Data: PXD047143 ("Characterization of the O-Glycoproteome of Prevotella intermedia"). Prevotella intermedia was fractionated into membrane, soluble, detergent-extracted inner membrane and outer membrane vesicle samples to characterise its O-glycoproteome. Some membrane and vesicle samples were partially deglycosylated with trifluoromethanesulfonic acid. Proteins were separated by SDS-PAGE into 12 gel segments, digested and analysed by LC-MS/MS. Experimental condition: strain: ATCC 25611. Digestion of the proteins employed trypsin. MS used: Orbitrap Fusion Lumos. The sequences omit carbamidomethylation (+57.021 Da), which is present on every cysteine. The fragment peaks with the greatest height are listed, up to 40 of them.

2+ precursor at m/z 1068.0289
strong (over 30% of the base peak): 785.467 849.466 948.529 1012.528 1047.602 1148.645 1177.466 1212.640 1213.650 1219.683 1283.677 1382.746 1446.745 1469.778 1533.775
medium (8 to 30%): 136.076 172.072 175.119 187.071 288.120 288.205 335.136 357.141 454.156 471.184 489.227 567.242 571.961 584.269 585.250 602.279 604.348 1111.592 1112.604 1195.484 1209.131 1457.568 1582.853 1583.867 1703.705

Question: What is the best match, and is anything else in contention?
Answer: GETSNISYATVYPLGM[Oxidation]FIR
Match confidence: 0.99
Other contenders: none

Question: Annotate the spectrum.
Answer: Imm-Y at 136.076; y1 at 175.119; b2 at 187.071; b3 at 288.120; y2 at 288.205; b4-H2O at 357.141; b5-H2O at 471.184; b6-H2O at 584.269; b6-NH3 at 585.250; b6 at 602.279; y7-CH4SO at 785.467; y7 at 849.466; y8-CH4SO at 948.529; y8 at 1012.528; y9-CH4SO at 1047.602; y9 at 1111.592; y9 isotope at 1112.604; y10-CH4SO at 1148.645; y10 at 1212.640; y10 isotope at 1213.650; y11-CH4SO at 1219.683; y11 at 1283.677; y12-CH4SO at 1382.746; y12 at 1446.745; y13-CH4SO at 1469.778; y13 at 1533.775; y14-CH4SO at 1582.853; y14-CH4SO isotope at 1583.867

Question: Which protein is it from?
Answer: Transporter (CLI71_10320, A0A246EYC0), residues 523 to 541; number of other genes with the same peptide: 6.

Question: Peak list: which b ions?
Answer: b2, b3 and b6.

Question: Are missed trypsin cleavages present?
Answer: Zero.

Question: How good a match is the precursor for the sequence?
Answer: The deviation from the calculated m/z of 1068.0275 is +1.3 ppm.